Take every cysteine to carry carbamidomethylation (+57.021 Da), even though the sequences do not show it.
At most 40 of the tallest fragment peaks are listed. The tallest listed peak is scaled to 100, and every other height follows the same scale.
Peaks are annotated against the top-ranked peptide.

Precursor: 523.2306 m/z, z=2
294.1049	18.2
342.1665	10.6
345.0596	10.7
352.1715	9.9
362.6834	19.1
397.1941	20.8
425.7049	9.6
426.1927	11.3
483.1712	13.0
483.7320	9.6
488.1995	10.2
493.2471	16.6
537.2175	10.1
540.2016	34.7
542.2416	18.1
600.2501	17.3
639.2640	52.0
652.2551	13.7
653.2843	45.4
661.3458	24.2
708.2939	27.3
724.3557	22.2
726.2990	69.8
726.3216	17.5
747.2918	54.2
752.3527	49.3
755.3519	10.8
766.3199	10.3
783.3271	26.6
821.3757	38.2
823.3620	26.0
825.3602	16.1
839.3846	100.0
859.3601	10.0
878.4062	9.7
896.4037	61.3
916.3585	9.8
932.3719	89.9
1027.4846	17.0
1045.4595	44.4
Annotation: 493.2471 -> b5 | 653.2843 -> b6 | 724.3557 -> a7 | 747.2918 -> y7 | 752.3527 -> b7 | 821.3757 -> b8-H2O | 839.3846 -> b8 | 896.4037 -> b9 | 932.3719 -> y9 | 1045.4595 -> p
Sequence: IGQGHCVSGM
How sure: 0.99
Competing matches: -
Molecular formula: C41H68N14O14S2 | Calculated monoisotopic mass: 1044.4481 Da | Error: -1.4 ppm | Explained intensity: 48% | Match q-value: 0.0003 | From protein: Fibrillin-1 (FBN1, P35555) | Neutral mass: 1044.447 Da | Cleavage: one end was not made by the enzyme | Residues the ladder does not order: G2-Q3, G4-H5

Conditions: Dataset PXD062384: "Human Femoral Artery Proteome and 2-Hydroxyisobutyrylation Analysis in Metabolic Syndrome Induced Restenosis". The sample was taken from Homo sapiens. The digesting enzyme was trypsin. These spectra were measured on timsTOF Pro. Note that fragments of known charge are reported as if singly charged.